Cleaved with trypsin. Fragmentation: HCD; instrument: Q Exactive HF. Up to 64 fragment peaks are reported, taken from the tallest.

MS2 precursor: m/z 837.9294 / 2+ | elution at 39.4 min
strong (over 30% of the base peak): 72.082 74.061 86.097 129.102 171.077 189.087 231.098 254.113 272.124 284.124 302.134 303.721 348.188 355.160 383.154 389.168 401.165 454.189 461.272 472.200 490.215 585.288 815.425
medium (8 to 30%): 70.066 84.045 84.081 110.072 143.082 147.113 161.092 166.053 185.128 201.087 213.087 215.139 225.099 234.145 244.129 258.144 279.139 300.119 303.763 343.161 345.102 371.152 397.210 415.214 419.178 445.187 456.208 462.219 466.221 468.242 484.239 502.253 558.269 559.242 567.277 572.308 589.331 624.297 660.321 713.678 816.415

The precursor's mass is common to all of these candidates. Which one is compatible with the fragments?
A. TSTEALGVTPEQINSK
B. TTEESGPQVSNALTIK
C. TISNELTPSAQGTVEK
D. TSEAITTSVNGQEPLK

Selected: A, TSTEALGVTPEQINSK.

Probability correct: 99%
Assigned peaks: 147.113 is y1, 234.145 is y2, 348.188 is y3, 461.272 is y4, 589.331 is y5, 815.425 is y7, 189.087 is b2, 419.178 is b4, 490.215 is b5, 660.321 is b7, 129.102 is y1-H2O, 572.308 is y5-NH3, 171.077 is b2-H2O, 272.124 is b3-H2O, 401.165 is b4-H2O, 472.200 is b5-H2O, 585.288 is b6-H2O, 74.061 is a1, 161.092 is a2, 462.219 is a5, 185.128 is int(AL), 201.087 is int(EA), 213.087 is int(TE-H2O), 231.098 is int(TE), 258.144 is int(GVT), 284.124 is int(TEA-H2O), 302.134 is int(TEA), 355.160 is int(PEQ), 389.168 is int(STEA), 456.208 is int(TPEQ), 70.066 is Imm-P, 72.082 is Imm-V, 84.045 is Imm-E-H2O, 84.081 is Imm-K-NH3, 86.097 is Imm-L/I